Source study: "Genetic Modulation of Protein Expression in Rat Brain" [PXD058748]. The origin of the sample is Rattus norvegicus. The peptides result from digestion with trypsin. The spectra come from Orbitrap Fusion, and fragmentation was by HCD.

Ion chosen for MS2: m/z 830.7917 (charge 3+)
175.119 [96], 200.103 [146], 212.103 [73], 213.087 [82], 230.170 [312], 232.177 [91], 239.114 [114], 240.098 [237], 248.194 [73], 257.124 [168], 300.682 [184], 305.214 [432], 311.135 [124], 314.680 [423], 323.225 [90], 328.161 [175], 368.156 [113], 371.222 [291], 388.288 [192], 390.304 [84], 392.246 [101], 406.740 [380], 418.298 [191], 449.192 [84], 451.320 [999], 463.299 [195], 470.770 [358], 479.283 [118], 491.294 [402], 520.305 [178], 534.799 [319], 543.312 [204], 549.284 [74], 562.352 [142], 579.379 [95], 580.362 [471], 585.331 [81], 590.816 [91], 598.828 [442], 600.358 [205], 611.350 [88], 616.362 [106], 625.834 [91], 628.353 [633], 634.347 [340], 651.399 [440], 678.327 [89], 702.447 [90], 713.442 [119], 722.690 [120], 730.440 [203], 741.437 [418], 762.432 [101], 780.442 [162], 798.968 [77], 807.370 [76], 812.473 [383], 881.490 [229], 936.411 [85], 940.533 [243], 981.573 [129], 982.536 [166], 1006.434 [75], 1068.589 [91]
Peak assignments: 451.32 y1 +K[+304.2071]; 580.36 y2 +E; 651.40 y3 +A; 780.44 y4 +E; 881.49 y5 +T; 982.54 y6 +T; 491.29 b1 +[+304.2071]-W; 628.35 b2 +H; 314.68 b2++; 741.44 b3 +L; 371.22 b3++; 812.47 b4 +A; 406.74 b4++; 940.53 b5 +Q; 470.77 b5++; 1068.59 b6 +Q; 534.80 b6++; 598.83 b7++ +Q; 634.35 b8++ +A; 562.35 y2-H2O; 762.43 y4-H2O; 625.83 b8-NH3++; 463.30 a1; 600.36 a2; 713.44 a3; 200.10 int AQ; 257.12 int QQ; 328.16 int AQQ; 305.21 tag ion
Match: [+304.2071]-WHLAQQQAIQTTEAEK[+304.2071], probability 99%
Modified residues: a TMTpro tag on the N-terminus and a TMTpro tag on K16 | Mass error: +0.4 ppm | Precursor neutral mass: 2489.353 Da | Order not shown by the fragments: I9-Q10